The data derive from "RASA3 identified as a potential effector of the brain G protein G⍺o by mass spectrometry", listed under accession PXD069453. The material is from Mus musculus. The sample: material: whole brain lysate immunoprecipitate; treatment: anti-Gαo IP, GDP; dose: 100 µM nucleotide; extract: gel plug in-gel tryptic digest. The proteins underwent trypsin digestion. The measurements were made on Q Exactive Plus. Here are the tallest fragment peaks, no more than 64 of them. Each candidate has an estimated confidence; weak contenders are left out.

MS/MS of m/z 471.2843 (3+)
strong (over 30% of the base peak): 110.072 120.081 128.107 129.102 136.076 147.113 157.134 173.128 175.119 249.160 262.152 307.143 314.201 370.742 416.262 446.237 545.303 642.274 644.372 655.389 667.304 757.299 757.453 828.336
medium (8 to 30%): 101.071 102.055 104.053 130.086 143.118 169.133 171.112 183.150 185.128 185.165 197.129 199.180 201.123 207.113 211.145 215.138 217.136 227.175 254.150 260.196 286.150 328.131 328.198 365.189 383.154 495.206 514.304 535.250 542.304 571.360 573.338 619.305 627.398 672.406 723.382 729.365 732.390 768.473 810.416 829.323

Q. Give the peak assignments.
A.
y5	644.372
y4	545.303
y1	175.119
y3	416.262
y6	757.453
b5	655.389
b4	542.304
b6	768.473
Imm-E	102.055
Imm-Q	101.071
a5	627.398
y2-NH3	286.150
b5++	328.198

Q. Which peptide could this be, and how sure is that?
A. RKQELLVEIQR [very strong]

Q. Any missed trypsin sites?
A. 2 found, after R1 and K2.

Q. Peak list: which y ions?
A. y1, y3, y4, y5 and y6.

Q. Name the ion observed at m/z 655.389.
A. The peak at m/z 655.389 belongs to b5, i.e. the first 5 residues (RKQEL), charge 1+.

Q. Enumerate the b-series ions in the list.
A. b4, b5 and b6.